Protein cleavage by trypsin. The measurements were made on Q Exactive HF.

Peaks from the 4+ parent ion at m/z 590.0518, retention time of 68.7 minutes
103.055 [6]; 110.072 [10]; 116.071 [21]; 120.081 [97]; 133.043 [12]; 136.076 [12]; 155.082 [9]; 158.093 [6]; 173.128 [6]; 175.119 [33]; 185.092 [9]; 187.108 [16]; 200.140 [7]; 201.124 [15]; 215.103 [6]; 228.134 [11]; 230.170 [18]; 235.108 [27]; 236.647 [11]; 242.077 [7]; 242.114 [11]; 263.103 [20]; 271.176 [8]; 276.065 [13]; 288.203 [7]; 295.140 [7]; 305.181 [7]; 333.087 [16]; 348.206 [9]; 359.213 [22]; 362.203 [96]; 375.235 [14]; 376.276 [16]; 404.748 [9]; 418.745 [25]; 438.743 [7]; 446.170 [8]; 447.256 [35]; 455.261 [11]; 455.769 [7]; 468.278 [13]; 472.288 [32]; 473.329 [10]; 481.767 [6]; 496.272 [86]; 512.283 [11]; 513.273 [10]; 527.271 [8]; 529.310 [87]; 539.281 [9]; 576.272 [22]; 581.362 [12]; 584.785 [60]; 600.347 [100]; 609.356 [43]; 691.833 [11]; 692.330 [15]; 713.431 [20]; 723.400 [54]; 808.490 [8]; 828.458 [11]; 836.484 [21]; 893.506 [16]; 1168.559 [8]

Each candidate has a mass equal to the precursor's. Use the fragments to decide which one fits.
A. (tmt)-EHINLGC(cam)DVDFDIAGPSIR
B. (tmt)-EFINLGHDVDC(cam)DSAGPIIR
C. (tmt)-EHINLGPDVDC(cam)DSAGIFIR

(tmt)-EHINLGC(cam)DVDFDIAGPSIR, candidate A. Looking at matched b and y ions, we get 23 for A, 5 for B and 12 for C.

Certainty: 0.99
Ions assigned: 110.072 = H immonium | 120.081 = F immonium | 133.043 = C(cam) immonium | 155.082 = internal GP | 158.093 = y1-NH3+ | 173.128 = internal SI-CO | 175.119 = y1+ | 185.092 = internal PS | 187.108 = internal DV-CO | 201.124 = internal SI | 215.103 = internal DV | 228.134 = y4-NH3++ | 230.170 = cleaved tag | 235.108 = internal DF-CO | 236.647 = y4++ | 242.114 = internal GPS | 263.103 = internal DF | 271.176 = y2-NH3+ | 276.065 = internal C(cam)D | 288.203 = y2+ | 305.181 = b3++ | 333.087 = internal GC(cam)D | 359.213 = b1+ | 362.203 = b4++ | 375.235 = y3+ | 418.745 = b5++ | 438.743 = b6-NH3++ | 446.170 = internal LGC(cam)D | 447.256 = b6++ | 455.261 = y4-NH3+ | 468.278 = a2+ | 472.288 = y4+ | 496.272 = b2+ | 512.283 = y5-NH3+ | 527.271 = b7++ | 529.310 = y5+ | 576.272 = b8-NH3++ | 581.362 = a3+ | 584.785 = b8++ | 600.347 = y6+ | 609.356 = b3+ | 691.833 = b10++ | 692.330 = b10++ 13C | 713.431 = y7+ | 723.400 = b4+ | 808.490 = a5+ | 828.458 = y8+ | 836.484 = b5+ | 893.506 = b6+ | 1168.559 = b8+